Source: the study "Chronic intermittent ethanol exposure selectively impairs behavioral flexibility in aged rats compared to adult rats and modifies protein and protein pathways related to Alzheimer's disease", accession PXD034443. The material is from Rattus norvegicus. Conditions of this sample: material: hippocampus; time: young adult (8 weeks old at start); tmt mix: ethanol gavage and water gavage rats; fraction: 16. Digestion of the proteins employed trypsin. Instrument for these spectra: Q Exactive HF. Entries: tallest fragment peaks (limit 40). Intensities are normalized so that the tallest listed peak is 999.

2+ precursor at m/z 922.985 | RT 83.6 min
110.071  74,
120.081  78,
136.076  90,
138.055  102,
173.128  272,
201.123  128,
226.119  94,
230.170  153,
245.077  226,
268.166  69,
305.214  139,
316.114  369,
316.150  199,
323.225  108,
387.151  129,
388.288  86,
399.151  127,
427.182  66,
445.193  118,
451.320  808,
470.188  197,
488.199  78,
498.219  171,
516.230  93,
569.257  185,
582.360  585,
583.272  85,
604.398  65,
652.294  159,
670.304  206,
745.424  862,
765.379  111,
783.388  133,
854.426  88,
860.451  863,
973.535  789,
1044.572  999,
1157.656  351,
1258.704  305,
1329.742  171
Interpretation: TVDEAATLALDYMK[+304.2071]
Match confidence: 0.99
Modifications: a TMTpro tag on K14; Elemental formula: C75[13C]7H134N16[15N]2O27S; Monoisotopic mass: 1843.9562 Da; Explained intensity: 84%; Bond coverage: 12 of 13; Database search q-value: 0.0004; Protein match: Isoaspartyl peptidase/L-asparaginase (Asrgl1, Q8VI04); Position in protein: 266-279; Organism: Rattus norvegicus; Observed mass: 1843.955 Da; Stretches of unproven order: T1-V2
Assignments: 136.076 = Y immonium, 173.128 = a_2, 201.123 = b_2, 245.077 = internal-DE, 305.214 = intact tag, 316.114 = internal-DEA, 316.150 = b_3, 387.151 = internal-DEAA, 427.182 = b_4-H2O, 445.193 = b_4, 451.320 = y_1, 498.219 = b_5-H2O, 516.230 = b_5, 569.257 = b_6-H2O, 582.360 = y_2, 670.304 = b_7-H2O, 745.424 = y_3, 783.388 = b_8-H2O, 854.426 = b_9-H2O, 860.451 = y_4, 973.535 = y_5, 1044.572 = y_6, 1157.656 = y_7, 1258.704 = y_8, 1329.742 = y_9